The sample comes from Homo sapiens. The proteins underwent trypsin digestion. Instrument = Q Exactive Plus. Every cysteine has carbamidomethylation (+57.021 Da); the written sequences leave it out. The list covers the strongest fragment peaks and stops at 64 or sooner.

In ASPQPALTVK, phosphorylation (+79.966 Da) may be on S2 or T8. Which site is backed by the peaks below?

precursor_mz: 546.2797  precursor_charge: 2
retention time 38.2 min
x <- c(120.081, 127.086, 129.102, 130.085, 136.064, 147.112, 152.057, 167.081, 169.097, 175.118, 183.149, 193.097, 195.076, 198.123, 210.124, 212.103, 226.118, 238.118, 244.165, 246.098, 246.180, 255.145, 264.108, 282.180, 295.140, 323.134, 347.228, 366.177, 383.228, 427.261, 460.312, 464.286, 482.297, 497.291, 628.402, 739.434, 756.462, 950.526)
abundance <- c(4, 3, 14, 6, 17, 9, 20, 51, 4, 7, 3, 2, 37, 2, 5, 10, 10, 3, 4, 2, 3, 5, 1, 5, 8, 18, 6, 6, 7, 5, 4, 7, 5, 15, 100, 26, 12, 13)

The site that agrees with y3 at 347.228, y6 at 628.402 and y7 at 756.462 is S2 and not T8. The position is S2, as in AS(+79.97)PQPALTVK.

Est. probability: 99%
Identified fragments:
* 147.11 = y1
* 246.18 = y2
* 347.23 = y3
* 460.31 = y4
* 628.40 = y6
* 756.46 = y7
* 427.26 = y8++
* 129.10 = y1-H2O
* 130.09 = y1-NH3
* 739.43 = y7-NH3
* 238.12 = b3-H3PO4
* 366.18 = b4-H3PO4
* 497.29 = parent-H3PO4++
* 169.10 = internal-PA
* 198.12 = internal-PQ-CO
* 226.12 = internal-PQ
* 282.18 = internal-PAL
* 383.23 = internal-PALT
* 482.30 = internal-PALTV